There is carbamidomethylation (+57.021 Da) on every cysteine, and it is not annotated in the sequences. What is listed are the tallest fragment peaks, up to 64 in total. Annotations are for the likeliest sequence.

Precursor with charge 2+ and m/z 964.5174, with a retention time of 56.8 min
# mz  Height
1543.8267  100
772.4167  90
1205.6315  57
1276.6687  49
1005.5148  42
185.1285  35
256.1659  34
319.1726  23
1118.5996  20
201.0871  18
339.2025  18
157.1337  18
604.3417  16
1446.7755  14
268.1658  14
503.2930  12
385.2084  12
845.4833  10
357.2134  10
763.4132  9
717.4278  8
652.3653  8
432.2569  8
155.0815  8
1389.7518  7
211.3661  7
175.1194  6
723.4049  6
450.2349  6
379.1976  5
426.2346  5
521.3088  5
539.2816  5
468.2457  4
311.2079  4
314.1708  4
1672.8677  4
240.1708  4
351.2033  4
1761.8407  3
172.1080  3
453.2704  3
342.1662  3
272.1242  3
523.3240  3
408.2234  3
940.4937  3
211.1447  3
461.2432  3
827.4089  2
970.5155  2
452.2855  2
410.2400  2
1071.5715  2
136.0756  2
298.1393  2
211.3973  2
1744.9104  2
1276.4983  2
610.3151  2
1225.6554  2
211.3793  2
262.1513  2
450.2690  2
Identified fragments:
1543.8267,y15
772.4167,y15^2
1205.6315,y11
1276.6687,y12
1005.5148,y9
185.1285,b2
256.1659,b3
319.1726,y3
1118.5996,y10
201.0871,internal AE
339.2025,internal PGLA
157.1337,a2
604.3417,y6
1446.7755,y14
268.1658,internal PGL
503.2930,y5
385.2084,b4
845.4833,y8
357.2134,a4
763.4132,y15-H2O^2
717.4278,y7
652.3653,b7
432.2569,y4
155.0815,internal PG
1389.7518,y13
175.1194,y1
723.4049,b8
426.2346,internal PGLAS
539.2816,b6
314.1708,internal LAE
1672.8677,y16
298.1393,internal AEP
262.1513,y2
ID: ALAEPGLASICQLTAIGSR (firm, 99%)
Mods: only the fixed ones
Molecular formula: C82H142N24O27S
Calculated mass: 1927.0197 Da
Precursor error: +0.3 ppm
Bonds covered: 17 of 18
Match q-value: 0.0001
Residues whose order the peaks leave open: A1-L2

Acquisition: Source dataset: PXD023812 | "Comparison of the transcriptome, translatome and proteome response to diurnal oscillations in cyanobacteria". Sample species: Synechocystis sp. PCC 6803 substr. GT-I. Proteins were digested with trypsin. MS/MS on Q Exactive HF, fragmentation by HCD.